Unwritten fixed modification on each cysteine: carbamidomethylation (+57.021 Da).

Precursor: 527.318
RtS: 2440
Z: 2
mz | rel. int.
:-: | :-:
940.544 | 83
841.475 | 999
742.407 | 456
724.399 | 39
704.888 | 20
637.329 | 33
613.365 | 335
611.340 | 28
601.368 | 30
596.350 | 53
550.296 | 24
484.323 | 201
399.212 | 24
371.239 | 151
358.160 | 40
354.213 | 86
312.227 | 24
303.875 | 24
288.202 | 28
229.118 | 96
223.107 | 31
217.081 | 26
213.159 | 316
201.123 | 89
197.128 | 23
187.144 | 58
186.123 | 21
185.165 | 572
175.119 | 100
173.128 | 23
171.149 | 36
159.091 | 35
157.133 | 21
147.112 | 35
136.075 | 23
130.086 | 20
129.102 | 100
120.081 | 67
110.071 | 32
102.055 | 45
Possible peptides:
  LVVEELPVR, 0.99
Modified residues: none
Formula: C48H84N12O14
Bond coverage: 7 of 8
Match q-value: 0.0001
Protein's organism: Homo sapiens
Neutral mass: 1052.621 Da
Residues the ladder does not order: P7-V8
Peak labels:
Imm-E 102.055
y(1) 175.119
a(2) 185.165
internal-PV 197.128
internal-VE-CO 201.123
b(2) 213.159
internal-VE 229.118
b(3) 312.227
y(3)-NH3 354.213
internal-VEE 358.160
y(3) 371.239
y(4) 484.323
y(5) 613.365
y(6)-H2O 724.399
y(6) 742.407
y(7) 841.475
y(8) 940.544

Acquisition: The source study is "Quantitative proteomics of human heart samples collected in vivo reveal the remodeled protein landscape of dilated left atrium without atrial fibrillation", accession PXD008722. Species: Homo sapiens. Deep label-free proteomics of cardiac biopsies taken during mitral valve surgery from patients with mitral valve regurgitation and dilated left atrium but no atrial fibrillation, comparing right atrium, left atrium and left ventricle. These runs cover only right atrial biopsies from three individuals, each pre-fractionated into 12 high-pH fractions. Proteolysis: trypsin. The instrument was Q Exactive, and the fragmentation method was HCD.